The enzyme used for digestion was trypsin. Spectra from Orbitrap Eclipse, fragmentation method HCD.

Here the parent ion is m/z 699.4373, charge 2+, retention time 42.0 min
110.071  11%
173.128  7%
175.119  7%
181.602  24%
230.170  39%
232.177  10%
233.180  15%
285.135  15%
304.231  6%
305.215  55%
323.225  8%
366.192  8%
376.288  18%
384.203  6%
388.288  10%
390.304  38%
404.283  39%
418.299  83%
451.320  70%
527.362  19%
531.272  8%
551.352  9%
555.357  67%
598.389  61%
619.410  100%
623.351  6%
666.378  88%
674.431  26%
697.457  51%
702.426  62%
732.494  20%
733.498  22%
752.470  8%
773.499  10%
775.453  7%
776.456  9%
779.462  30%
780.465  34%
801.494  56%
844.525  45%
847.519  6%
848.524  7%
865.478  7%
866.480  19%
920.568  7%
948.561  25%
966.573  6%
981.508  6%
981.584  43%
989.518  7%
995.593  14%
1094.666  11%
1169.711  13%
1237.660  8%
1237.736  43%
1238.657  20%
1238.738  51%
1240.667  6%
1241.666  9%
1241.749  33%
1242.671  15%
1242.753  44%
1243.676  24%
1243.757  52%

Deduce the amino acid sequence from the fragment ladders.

Precursor at m/z 699.4373 and 2+, hence neutral mass 1396.860 Da.

Beginning at water plus a proton (19.018), read the y ions from the C-terminus:
y1 451.320: +432.302 = K(+304.21)
y3 619.410: +168.090 = a mass that would fit A + P
y4 732.494: +113.084 = L/I
y5 847.519: +115.025 = D
Intact peptide (MH+) less the final y ion: 550.35 = a mass that would fit F + V, after taking off the terminal +304.21

b ions read from the N-terminal end; the starting point is a proton (1.007):
b1 404.283: +403.276 = V with the terminal +304.21
b2 551.352: +147.069 = F
b3 666.378: +115.026 = D
b4 779.462: +113.084 = L/I
Remainder from the last b ion to MH+ minus water: 600.39 = an unassigned stretch

Putting the steps together: (+304.21)-VFDL<gap 168.090>K(+304.21). This is not a full sequence. Read L as L or I.

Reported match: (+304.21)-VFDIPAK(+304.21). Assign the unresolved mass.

168.090: PA, 168.090 by calculation
Whole peptide: calculated 1396.858 Da, measured 1396.860.

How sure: strong
Explained peaks: 451.320 (y1 +K(+304.21)); 619.410 (y3 +PA); 732.494 (y4 +I); 847.519 (y5 +D); 404.283 (b1 +(+304.21)-V); 551.352 (b2 +F); 666.378 (b3 +D); 779.462 (b4 +I); 376.288 (a1); 305.215 (whole tag)